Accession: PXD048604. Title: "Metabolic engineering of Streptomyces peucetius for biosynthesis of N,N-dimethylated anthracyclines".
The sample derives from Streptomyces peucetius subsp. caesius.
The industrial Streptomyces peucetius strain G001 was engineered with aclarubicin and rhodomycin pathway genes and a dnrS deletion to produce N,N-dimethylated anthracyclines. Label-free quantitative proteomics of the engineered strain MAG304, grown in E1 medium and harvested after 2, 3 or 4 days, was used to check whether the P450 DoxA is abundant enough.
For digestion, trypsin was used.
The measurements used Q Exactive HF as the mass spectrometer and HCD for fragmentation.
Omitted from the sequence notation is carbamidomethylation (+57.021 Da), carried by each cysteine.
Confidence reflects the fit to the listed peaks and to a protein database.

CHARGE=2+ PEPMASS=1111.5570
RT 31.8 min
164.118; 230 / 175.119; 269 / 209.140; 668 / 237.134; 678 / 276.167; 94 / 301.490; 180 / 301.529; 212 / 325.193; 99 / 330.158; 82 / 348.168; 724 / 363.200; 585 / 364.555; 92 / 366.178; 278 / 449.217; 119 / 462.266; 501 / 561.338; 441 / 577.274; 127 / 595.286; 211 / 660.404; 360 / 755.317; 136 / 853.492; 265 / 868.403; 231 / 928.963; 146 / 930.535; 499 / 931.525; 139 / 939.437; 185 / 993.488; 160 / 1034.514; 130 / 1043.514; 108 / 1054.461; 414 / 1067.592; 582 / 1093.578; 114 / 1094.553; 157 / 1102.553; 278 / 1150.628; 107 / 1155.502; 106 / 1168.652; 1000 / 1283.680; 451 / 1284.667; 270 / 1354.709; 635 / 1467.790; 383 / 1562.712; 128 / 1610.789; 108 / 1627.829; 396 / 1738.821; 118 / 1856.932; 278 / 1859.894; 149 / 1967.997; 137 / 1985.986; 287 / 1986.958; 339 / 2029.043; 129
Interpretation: HVETQCLADTHGNVVVVSTR [0.99]
Calculated monoisotopic mass: 2221.0910 Da; Precursor error: +3.8 ppm; Share of listed intensity explained: 83%; Cleavages seen: 15 of 19; Observed mass: 2221.099 Da; Residues whose order the peaks leave open: H1-V2, T4-Q5, G12-V14
Labelled peaks: y1 175.119, a2 209.140, b2 237.134, y2 276.167, b3-18 348.168, y3 363.200, b3 366.178, b4-18 449.217, y4 462.266, y5 561.338, b5-18 577.274, b5 595.286, y6 660.404, b6 755.317, b7 868.403, y17^2+ 928.963, y9 930.535, b8 939.437, y18^2+ 993.488, y19-17^2+ 1034.514, b9 1054.461, y10 1067.592, precursor-18^2+ 1102.553, y11-18 1150.628, b10 1155.502, y11 1168.652, y12 1283.680, y13 1354.709, y14 1467.790, b14 1562.712, y15-17 1610.789, y15 1627.829, y17 1856.932, b17 1859.894, y18-18 1967.997, y18 1985.986